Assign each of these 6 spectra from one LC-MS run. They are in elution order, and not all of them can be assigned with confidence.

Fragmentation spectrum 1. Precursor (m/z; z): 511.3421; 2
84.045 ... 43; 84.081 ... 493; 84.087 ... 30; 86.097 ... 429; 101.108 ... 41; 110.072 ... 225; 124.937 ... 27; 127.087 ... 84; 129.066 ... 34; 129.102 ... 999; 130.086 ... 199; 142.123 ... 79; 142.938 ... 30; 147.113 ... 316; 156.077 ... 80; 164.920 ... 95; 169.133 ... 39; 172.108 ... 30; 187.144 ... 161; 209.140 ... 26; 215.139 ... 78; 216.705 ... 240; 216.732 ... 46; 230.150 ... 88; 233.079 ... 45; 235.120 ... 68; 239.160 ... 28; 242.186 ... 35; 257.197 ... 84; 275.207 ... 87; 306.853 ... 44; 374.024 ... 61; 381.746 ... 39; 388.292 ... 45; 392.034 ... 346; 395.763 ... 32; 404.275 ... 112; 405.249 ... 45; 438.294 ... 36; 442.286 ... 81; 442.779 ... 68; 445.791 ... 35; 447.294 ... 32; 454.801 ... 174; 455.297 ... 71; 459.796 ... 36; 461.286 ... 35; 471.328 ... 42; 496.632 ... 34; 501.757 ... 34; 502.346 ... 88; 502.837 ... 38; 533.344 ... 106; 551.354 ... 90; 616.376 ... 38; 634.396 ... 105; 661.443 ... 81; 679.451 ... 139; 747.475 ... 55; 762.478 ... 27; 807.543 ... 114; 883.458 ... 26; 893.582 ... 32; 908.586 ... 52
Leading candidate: LTKKYLKK (very high)
Mass error: +0.1 ppm
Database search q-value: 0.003
Order taken from the database: none
Labelled peaks:
imm K-NH3	84.081
imm L/I	86.097
imm K	101.108
y1-H2O	129.102
y1-NH3	130.086
y1	147.113
a2	187.144
b2	215.139
y2-H2O	257.197
y2	275.207
y3	388.292
y6-NH3²⁺	395.763
y6²⁺	404.275
internal-KYL	405.249
b7²⁺	438.294
y7-H2O²⁺	445.791
y7²⁺	454.801
b4	471.328
y4-H2O	533.344
y4	551.354
b5-H2O	616.376
b5	634.396
y5	679.451
b6	747.475
y6	807.543
y7	908.586

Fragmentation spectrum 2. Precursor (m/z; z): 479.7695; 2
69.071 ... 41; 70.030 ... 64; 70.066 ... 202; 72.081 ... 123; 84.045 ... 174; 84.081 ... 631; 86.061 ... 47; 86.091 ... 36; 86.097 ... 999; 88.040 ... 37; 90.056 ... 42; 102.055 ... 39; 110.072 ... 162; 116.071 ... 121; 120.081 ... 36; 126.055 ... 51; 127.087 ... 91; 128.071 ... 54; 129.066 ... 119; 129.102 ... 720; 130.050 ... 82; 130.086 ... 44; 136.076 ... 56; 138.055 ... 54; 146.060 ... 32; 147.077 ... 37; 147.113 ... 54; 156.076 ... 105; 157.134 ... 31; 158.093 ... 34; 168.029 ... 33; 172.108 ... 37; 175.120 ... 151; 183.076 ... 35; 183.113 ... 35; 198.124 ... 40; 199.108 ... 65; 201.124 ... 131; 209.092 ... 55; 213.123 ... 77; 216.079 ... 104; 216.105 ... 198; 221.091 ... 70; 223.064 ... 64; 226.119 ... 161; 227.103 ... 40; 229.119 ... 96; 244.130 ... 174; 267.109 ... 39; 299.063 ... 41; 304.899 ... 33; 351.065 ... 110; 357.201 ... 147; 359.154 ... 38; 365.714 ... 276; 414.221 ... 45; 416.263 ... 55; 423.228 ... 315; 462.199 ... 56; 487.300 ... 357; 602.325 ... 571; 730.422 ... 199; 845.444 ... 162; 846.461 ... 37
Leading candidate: IDKDAQIR (very high)
Mass error: +0.1 ppm
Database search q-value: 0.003
Order taken from the database: Q6-I7
Labelled peaks:
imm Q-NH3	84.045
imm K-NH3	84.081
imm L/I	86.097
imm D	88.040
y1-NH3	158.093
y1	175.120
a2	201.124
b2	229.119
internal-DK	244.130
y6-NH3²⁺	357.201
internal-DKD	359.154
y6²⁺	365.714
y7-H2O²⁺	414.221
y3	416.263
y7²⁺	423.228
y4	487.300
y5	602.325
y6	730.422
y7	845.444

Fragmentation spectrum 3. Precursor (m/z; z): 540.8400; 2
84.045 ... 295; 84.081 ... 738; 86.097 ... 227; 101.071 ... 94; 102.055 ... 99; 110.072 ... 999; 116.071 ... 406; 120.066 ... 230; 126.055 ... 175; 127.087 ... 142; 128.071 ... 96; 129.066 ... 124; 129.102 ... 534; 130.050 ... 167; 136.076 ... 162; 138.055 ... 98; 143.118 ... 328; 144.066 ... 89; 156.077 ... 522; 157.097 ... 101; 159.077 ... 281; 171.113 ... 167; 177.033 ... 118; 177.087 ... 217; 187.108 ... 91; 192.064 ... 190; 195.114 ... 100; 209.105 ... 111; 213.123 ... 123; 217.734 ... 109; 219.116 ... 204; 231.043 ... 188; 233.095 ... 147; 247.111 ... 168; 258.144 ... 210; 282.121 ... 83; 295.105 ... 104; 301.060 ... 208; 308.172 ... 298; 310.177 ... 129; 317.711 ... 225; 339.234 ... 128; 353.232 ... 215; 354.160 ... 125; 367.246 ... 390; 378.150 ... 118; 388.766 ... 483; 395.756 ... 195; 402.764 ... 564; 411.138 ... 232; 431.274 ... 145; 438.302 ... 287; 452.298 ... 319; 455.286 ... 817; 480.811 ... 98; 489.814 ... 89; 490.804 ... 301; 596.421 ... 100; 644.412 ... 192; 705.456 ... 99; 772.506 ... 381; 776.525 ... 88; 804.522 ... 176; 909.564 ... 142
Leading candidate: not identified

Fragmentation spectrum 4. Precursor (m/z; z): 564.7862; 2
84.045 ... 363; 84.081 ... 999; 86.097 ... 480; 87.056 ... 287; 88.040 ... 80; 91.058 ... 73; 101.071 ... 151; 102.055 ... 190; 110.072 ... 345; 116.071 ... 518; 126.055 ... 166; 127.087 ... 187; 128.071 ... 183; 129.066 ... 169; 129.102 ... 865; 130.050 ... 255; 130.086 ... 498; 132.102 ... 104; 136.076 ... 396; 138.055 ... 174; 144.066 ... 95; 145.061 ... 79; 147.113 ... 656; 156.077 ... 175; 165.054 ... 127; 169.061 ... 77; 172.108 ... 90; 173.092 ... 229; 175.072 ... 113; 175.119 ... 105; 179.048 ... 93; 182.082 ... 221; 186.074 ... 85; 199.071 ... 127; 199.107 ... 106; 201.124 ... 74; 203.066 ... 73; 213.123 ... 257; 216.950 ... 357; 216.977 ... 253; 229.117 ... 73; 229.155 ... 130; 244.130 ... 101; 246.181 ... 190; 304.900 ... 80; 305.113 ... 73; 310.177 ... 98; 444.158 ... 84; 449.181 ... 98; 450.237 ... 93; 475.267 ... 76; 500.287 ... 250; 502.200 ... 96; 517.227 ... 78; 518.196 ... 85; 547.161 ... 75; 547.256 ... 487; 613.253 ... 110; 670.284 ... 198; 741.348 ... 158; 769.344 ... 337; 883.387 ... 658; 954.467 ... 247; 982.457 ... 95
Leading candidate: (-17.03)-QETRDGVNVK (high)
Mass error: +0.7 ppm
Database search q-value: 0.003
Order taken from the database: Q1-D5
Labelled peaks:
a1	84.045
imm K-NH3	84.081
imm N	87.056
imm D	88.040
imm Q	101.071
imm E	102.055
y1-H2O	129.102
y1-NH3	130.086
y1	147.113
y2-NH3	229.155
y2	246.181
b5	613.253
b6	670.284
a7	741.348
b7	769.344
b8	883.387
a9	954.467
b9	982.457

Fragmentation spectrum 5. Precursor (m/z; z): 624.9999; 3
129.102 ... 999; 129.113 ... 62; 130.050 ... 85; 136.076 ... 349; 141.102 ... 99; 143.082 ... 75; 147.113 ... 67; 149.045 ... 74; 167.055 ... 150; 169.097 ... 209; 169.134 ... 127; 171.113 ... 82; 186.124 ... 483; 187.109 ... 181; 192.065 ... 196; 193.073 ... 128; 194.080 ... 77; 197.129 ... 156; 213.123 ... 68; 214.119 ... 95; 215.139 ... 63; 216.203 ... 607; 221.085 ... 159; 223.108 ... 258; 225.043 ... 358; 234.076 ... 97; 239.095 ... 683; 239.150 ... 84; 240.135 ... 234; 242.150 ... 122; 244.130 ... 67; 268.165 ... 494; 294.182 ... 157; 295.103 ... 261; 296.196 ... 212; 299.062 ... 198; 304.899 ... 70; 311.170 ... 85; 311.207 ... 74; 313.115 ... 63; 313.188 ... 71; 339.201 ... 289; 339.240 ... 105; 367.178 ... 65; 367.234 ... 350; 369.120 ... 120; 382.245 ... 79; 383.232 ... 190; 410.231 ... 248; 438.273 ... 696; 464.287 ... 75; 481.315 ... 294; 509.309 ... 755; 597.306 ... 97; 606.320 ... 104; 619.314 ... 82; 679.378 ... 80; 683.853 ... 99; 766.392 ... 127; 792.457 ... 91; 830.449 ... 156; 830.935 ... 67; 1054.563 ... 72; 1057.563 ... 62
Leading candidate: NVKYADKDFLEKQKF (high)
Mass error: -0.1 ppm
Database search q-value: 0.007
Order taken from the database: N1-V2, Y4-K7, D8-F9, E11-Q13, K14-F15
Labelled peaks:
imm Y	136.076
a2	186.124
b2	214.119
y2	294.182
y5	679.378
y12²⁺	766.392
y6	792.457
y13²⁺	830.449
y8	1054.563

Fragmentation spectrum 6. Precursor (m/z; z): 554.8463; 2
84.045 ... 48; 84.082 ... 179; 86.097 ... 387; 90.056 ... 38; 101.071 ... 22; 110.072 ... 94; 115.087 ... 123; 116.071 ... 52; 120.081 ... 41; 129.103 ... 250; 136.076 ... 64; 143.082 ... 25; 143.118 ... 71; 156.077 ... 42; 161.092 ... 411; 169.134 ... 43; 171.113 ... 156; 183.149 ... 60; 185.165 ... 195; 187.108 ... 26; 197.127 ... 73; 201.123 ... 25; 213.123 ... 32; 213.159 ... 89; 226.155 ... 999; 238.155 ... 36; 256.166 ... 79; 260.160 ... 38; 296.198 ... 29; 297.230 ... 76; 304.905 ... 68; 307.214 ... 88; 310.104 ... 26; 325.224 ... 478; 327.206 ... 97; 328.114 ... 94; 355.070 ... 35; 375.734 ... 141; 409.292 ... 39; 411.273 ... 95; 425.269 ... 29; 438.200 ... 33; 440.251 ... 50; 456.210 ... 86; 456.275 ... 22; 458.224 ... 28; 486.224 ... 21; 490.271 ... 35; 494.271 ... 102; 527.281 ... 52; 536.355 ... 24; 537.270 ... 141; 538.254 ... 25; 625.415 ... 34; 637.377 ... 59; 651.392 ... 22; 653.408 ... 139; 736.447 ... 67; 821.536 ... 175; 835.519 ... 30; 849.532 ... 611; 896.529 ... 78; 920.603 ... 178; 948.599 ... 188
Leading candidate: IVAARAAPVVAA (high)
Mass error: +1.5 ppm
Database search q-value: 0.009
Order taken from the database: I1-V2, A3-A7
Labelled peaks:
imm L/I	86.097
y1	90.056
y2-H2O	143.082
y2	161.092
a2	185.165
b2	213.159
y3	260.160
internal-PVV	296.198
b7²⁺	327.206
b8²⁺	375.734
b9²⁺	425.269
y10-NH3²⁺	440.251
y5	456.275
a7	625.415
b7	653.408
a9	821.536
b9	849.532
y10	896.529
a10	920.603
b10	948.599

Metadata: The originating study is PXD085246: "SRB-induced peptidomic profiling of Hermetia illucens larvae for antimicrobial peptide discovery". Organism: Hermetia illucens. Sample details: material: whole larvae; time: fifth-instar larvae, 24 h after challenge; treatment: untreated control; extract: 8 M urea lysate, ultrafiltration filtrate (peptides). Proteolytic digestion was not part of the sample preparation. Measured on Q Exactive HF-X (HCD).